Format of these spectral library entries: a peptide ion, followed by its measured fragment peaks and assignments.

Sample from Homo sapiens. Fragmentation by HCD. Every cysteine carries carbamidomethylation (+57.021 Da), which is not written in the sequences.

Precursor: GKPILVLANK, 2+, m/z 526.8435
(129.102, 100) y1-H2O
(657.427, 48) y6
(183.149, 46) int. PI-CO
(867.563, 44) y8
(186.123, 32) b2
(211.143, 26) int. PI
(445.276, 20) y4
(324.227, 20) int. PIL
(544.344, 16) y5
(423.296, 15) int. PILV
(332.191, 13) y3
(261.155, 12) y2
(770.514, 10) y7
(169.096, 9) b2-NH3
(226.118, 8)
(272.172, 8)
(434.288, 8) y8 2+
(536.380, 7) int. PILVL
(147.112, 7) y1
(607.415, 6) int. PILVLA
(326.241, 6) int. ILV
(130.086, 5) y1-NH3
(494.332, 5)
(147.076, 5)
(141.102, 5)
(213.159, 5) int. LV
(395.301, 4)
(244.128, 4) y2-NH3
(549.312, 4)
(139.086, 4)
(217.137, 4)
(397.280, 4) int. LVLA
(688.391, 2)
(129.066, 2)
(136.076, 2)
(175.071, 2)
(175.119, 2)
(120.081, 2)
(110.072, 2)
(183.165, 2)
Assignment confidence: confident